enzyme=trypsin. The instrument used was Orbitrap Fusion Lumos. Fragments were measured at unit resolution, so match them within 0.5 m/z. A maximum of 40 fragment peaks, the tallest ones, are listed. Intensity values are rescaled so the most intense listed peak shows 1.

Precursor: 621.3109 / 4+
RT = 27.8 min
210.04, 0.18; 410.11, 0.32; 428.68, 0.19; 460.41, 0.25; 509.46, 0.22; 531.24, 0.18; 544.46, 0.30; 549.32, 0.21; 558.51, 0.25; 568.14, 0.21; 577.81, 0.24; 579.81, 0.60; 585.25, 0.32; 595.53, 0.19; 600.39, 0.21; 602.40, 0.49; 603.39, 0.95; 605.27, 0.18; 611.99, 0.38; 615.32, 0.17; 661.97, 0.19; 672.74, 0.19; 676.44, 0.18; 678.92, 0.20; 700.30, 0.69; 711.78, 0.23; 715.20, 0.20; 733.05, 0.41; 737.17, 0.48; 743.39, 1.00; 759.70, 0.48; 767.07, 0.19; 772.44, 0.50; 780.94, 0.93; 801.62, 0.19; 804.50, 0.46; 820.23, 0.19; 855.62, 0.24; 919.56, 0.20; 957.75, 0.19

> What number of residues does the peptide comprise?
The peptide is 23 residues long.

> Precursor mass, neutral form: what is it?
Multiplying (m/z − 1.00728) by 4 gives a neutral mass of 2481.214 Da.

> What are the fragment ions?
- y5, 602.40
- y7 +AV, 772.44
- y8 +M[+15.9949], 919.56
- y8++, 460.41
- y16+++, 600.39
- y17++ +D, 957.75
- y18+++ +I, 676.44
- y19+++ +A, 700.30
- y20+++ +E, 743.39
- y21+++ +L, 780.94
- y22+++ +A, 804.50
- b14++, 733.05

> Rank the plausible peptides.
1) AALEAIDHKGDDLDVM[+15.9949]AVSDRPK - 0.99

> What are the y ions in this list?
y5, y7, y8, y16, y17, y18, y19, y20, y21 and y22.

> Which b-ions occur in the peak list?
b14.